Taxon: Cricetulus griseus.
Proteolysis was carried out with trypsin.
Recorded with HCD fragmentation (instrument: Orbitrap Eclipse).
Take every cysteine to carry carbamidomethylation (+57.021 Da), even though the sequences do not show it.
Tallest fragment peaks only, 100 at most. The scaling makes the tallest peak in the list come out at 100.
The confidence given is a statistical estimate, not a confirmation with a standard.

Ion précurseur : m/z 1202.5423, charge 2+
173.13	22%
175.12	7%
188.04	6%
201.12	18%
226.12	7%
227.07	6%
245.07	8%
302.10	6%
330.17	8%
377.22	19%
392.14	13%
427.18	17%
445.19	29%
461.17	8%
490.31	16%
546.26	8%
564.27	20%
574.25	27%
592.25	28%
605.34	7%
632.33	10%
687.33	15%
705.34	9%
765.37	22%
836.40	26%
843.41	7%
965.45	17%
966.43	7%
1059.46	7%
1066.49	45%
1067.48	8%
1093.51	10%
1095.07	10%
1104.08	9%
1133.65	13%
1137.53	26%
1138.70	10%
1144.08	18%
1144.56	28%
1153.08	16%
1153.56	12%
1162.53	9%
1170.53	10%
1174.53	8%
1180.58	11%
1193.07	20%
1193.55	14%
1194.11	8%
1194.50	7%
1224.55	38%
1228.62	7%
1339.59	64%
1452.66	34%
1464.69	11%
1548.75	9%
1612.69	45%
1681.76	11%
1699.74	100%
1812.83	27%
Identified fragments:
* 377.22 = y3 +MVK
* 490.31 = y4 +I
* 605.34 = y5 +D
* 765.37 = y6 +C
* 836.40 = y7 +A
* 965.45 = y8 +E
* 1066.49 = y9 +T
* 1137.53 = y10 +A
* 1224.55 = y11 +S
* 1339.59 = y12 +D
* 1452.66 = y13 +L
* 1612.69 = y14 +C
* 1699.74 = y15 +S
* 1812.83 = y16 +L
* 201.12 = b2 +SI
* 330.17 = b3 +E
* 445.19 = b4 +D
* 592.25 = b5 +F
* 705.34 = b6 +L
* 427.18 = b4-H2O
* 574.25 = b5-H2O
* 687.33 = b6-H2O
* 1162.53 = b10-H2O
* 173.13 = a2
* 564.27 = a5
* 1193.55 = precursor-H2O²⁺
* 392.14 = int EDF
What it could be: {"SIEDFLSCLDSATEACDIMVK": "very high, 99%"}
Error: +2.3 ppm
Share of listed intensity explained: 69%
Bonds covered: 17 of 20
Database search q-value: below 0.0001
Protein's organism: Cricetulus griseus